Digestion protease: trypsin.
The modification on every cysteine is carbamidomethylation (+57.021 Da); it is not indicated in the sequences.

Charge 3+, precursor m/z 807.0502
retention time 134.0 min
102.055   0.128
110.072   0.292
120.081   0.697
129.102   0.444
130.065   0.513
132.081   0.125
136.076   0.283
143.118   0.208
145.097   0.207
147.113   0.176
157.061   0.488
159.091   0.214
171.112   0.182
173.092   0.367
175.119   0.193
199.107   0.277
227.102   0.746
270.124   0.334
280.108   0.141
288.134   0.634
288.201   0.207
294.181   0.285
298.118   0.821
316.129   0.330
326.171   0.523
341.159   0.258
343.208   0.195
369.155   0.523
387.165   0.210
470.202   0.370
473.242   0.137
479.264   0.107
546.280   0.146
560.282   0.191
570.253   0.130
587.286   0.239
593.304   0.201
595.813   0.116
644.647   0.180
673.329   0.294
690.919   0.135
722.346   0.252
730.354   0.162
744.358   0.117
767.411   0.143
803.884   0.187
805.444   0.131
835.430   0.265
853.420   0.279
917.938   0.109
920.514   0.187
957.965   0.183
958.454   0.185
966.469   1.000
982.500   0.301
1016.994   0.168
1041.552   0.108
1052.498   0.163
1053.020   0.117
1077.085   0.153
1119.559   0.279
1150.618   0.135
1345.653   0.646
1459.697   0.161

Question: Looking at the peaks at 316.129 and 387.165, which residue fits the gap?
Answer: The interval measures 71.036 and matches alanine (A), residue mass 71.037.

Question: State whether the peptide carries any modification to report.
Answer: Negative.

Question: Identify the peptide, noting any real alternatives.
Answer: EWATPEVFNPEHFLENGQFK
Match confidence: 95%
Could also be: none

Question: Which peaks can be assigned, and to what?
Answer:
| m/z | ion |
|---|---|
| 147.113 | y1 |
| 294.181 | y2 |
| 479.264 | y4 |
| 593.304 | y5 |
| 722.346 | y6 |
| 835.430 | y7 |
| 982.500 | y8 |
| 1119.559 | y9 |
| 560.282 | y9²⁺ |
| 1345.653 | y11 |
| 673.329 | y11²⁺ |
| 1459.697 | y12 |
| 730.354 | y12²⁺ |
| 803.884 | y13²⁺ |
| 853.420 | y14²⁺ |
| 917.938 | y15²⁺ |
| 966.469 | y16²⁺ |
| 1016.994 | y17²⁺ |
| 316.129 | b2 |
| 387.165 | b3 |
| 129.102 | y1-H2O |
| 298.118 | b2-H2O |
| 369.155 | b3-H2O |
| 470.202 | b4-H2O |
| 102.055 | a1 |
| 288.134 | a2 |
| 145.097 | int. AT-CO |
| 171.112 | int. TP-CO |
| 173.092 | int. AT |
| 199.107 | int. TP |
| 227.102 | int. PE |
| 326.171 | int. PEV |
| 473.242 | int. PEVF |
| 587.286 | int. PEVFN |
| 110.072 | imm H |
| 120.081 | imm F |
| 159.091 | imm W |

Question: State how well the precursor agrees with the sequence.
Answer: Theory gives m/z 807.0500; the error is then +0.3 ppm.

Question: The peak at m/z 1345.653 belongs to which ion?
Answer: The annotation at m/z 1345.653 is y11, which stands for the last 11 residues (PEHFLENGQFK), charge 1+.